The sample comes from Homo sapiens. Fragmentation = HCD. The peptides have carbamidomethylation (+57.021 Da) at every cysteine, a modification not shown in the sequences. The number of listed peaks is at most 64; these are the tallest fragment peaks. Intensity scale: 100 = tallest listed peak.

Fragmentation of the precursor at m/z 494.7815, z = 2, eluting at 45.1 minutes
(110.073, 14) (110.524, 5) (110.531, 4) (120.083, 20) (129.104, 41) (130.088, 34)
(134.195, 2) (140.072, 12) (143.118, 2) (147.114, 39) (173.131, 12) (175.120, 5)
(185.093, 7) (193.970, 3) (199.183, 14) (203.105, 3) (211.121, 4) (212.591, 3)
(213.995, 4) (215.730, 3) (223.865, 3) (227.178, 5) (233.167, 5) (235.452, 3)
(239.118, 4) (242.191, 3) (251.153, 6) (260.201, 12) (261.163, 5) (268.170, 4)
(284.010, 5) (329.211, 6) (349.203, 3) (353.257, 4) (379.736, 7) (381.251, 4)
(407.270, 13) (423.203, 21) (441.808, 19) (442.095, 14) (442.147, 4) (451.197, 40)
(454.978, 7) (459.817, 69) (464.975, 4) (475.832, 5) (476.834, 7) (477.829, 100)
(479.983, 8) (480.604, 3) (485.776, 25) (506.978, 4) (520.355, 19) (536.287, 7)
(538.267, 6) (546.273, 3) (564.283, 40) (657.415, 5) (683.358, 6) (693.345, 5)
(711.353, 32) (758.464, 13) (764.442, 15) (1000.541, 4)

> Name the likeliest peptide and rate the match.
ETTHLFLK (near certain, 99%)

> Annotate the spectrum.
imm H (110.073); imm F (120.083); y1-H2O (129.104); y1-NH3 (130.088); y1 (147.114); a2 (203.105); y2 (260.201); y5 2+ (329.211); y6 2+ (379.736); y3 (407.270); b4-H2O (451.197); precursor-H2O 2+ (485.776); y4 (520.355); b5-H2O (564.283); y5 (657.415); b6-H2O (711.353); y6 (758.464)

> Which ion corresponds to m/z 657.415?
m/z 657.415 is assigned as y5, that is, the last 5 residues (HLFLK), charge 1+.